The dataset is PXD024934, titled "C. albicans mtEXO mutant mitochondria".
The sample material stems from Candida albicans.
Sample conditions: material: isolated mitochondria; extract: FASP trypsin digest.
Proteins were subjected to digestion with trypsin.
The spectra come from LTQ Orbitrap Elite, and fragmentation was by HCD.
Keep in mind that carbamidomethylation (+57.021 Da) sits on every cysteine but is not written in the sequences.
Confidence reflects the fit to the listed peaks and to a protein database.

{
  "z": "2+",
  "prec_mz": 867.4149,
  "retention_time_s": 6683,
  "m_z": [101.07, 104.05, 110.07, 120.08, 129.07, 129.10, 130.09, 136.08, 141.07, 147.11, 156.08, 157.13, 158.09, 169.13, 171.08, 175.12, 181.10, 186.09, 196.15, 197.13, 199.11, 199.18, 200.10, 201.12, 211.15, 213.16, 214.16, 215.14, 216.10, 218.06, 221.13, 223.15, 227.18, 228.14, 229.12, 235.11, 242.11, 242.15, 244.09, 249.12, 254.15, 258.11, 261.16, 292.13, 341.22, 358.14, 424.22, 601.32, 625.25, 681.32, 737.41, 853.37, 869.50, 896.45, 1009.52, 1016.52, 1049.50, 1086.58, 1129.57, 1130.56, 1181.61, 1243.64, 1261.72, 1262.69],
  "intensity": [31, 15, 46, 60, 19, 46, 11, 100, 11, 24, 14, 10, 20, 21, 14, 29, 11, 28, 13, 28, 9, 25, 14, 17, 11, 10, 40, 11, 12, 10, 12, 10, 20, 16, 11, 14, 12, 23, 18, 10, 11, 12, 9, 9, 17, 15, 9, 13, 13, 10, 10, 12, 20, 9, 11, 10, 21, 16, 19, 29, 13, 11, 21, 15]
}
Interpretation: QILYQEMFQEYNK
Est. probability: 90%
Mods: none; Precursor mass error: +1.3 ppm; Share of listed intensity explained: 32%; Backbone bonds with an ion: 5 of 12
Marked peaks: a_1 at 101.07, imm(M) at 104.05, imm(F) at 120.08, y_1-H2O at 129.10, y_1-NH3 at 130.09, imm(Y) at 136.08, y_1 at 147.11, a_2 at 214.16, b_2 at 242.15, y_2 at 261.16, y_3 at 424.22, y_5 at 681.32